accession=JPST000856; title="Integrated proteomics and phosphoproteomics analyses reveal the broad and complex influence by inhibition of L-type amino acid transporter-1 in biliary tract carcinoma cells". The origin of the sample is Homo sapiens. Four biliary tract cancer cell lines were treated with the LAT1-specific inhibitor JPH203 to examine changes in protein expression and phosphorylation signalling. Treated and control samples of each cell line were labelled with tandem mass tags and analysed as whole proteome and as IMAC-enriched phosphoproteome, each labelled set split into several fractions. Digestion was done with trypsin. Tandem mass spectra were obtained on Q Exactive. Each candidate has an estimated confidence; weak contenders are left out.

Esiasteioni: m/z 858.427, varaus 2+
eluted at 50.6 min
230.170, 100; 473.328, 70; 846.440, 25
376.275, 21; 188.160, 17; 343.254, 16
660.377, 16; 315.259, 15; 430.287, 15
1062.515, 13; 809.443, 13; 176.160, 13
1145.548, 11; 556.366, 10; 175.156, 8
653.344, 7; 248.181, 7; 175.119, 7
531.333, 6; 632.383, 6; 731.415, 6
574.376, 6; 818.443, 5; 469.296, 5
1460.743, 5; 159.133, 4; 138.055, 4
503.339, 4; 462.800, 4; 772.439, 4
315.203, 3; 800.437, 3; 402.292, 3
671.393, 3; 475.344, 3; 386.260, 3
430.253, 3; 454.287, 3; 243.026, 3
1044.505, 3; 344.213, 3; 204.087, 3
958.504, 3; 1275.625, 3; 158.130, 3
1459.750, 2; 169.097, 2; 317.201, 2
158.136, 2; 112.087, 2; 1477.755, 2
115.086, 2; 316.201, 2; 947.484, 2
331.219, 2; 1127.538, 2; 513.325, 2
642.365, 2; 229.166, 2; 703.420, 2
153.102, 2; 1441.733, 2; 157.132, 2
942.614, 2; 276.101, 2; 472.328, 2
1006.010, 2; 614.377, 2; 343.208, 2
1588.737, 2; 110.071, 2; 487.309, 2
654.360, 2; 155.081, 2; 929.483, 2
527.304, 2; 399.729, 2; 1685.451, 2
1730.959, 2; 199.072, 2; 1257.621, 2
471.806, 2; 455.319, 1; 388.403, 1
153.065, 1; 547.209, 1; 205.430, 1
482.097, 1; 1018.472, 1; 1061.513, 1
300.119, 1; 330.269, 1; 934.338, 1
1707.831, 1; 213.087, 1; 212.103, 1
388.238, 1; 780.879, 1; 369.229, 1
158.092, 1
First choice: [TMT6plex]-LSTEADTDT[Phospho]PK[TMT6plex]
Reliability: 0.98
Competing matches: -
Calculated monoisotopic mass: 1714.8432 Da
Organism: Homo sapiens
Precursor neutral mass: 1714.839 Da
Residues the ladder does not order: none
Marked peaks: 230.170 = tag ion; 315.259 = a1; 343.254 = b1; 376.275 = y1; 402.292 = a2; 430.287 = b2; 455.319 = y2-H2O; 473.328 = y2; 503.339 = a3; 513.325 = b3-H2O; 531.333 = b3; 556.366 = y3-H3PO4; 632.383 = a4; 642.365 = b4-H2O; 660.377 = b4; 671.393 = y4-H3PO4; 703.420 = a5; 731.415 = b5; 772.439 = y5-H3PO4; 809.443 = p-H3PO4²⁺; 818.443 = a6; 846.440 = b6; 929.483 = b7-H2O; 947.484 = b7; 958.504 = y7-H3PO4; 1044.505 = b8-H2O; 1062.515 = b8; 1145.548 = b9-H3PO4; 1275.625 = y10-H3PO4